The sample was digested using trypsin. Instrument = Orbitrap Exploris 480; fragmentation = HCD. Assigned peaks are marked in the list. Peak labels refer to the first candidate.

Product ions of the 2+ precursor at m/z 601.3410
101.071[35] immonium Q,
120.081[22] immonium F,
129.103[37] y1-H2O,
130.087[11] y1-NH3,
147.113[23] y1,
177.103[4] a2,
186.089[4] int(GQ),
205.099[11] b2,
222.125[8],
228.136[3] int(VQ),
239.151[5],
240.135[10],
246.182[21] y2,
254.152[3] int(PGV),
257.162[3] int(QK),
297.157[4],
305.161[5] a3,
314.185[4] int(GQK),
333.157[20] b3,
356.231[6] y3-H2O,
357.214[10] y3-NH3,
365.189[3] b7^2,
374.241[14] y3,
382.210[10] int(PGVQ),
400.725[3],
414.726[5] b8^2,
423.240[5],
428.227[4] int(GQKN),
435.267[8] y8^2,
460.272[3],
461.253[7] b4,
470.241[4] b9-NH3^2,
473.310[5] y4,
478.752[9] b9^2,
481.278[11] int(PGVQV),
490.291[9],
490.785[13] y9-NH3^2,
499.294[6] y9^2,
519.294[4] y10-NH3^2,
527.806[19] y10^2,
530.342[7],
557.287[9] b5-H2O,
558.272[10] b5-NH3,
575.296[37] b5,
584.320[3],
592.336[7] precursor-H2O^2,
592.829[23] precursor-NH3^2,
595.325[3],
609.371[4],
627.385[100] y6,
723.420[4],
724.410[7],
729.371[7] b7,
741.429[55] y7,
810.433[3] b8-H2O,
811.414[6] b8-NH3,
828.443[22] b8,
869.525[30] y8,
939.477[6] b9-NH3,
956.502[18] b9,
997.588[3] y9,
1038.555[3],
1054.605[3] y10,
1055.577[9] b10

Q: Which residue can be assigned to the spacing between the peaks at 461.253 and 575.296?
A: Spacing 114.043 -> asparagine (N), residue mass 114.043.

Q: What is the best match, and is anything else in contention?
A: FGQKNPGVQVK
ID confidence: 99%